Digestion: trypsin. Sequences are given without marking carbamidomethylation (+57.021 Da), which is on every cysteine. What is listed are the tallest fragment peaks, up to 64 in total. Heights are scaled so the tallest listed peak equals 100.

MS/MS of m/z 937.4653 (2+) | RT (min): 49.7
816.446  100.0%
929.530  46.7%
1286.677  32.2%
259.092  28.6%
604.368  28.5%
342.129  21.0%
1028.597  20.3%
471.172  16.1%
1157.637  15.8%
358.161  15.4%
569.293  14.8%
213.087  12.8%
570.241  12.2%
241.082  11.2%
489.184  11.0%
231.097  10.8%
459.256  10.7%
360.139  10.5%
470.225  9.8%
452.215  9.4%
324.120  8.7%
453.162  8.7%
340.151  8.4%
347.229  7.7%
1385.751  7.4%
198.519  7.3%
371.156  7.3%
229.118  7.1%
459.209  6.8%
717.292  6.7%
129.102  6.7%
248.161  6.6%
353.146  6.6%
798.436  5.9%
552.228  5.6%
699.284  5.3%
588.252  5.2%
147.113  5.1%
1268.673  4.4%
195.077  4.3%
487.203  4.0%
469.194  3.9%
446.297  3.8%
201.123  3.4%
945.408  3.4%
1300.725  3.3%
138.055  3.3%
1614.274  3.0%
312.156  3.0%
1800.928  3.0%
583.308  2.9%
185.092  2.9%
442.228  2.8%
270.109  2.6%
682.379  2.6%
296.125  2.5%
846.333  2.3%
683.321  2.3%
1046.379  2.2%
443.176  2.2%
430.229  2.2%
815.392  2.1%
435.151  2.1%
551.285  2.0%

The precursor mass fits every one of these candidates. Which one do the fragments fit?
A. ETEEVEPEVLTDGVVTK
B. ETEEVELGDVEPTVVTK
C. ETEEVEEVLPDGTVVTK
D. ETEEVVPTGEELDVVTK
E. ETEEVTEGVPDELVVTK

Option C. The b and y ions that match come to 12 for A, 12 for B, 18 for C, 10 for D and 10 for E.

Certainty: confident, 99%
Fragment matches: 147.113: y1, 248.161: y2, 347.229: y3, 446.297: y4, 604.368: y6, 816.446: y8, 929.530: y9, 1028.597: y10, 1157.637: y11, 1286.677: y12, 1385.751: y13, 231.097: b2, 360.139: b3, 489.184: b4, 588.252: b5, 717.292: b6, 846.333: b7, 945.408: b8, 129.102: y1-H2O, 798.436: y8-H2O, 1268.673: y12-H2O, 213.087: b2-H2O, 342.129: b3-H2O, 471.172: b4-H2O, 570.241: b5-H2O, 699.284: b6-H2O, 201.123: internal TV, 229.118: internal EV, 241.082: internal EE-H2O, 259.092: internal EE, 270.109: internal PDG, 340.151: internal EEV-H2O, 358.161: internal EEV, 371.156: internal PDGT, 459.209: internal TEEV, 470.225: internal PDGTV, 487.203: internal EEVE, 569.293: internal PDGTVV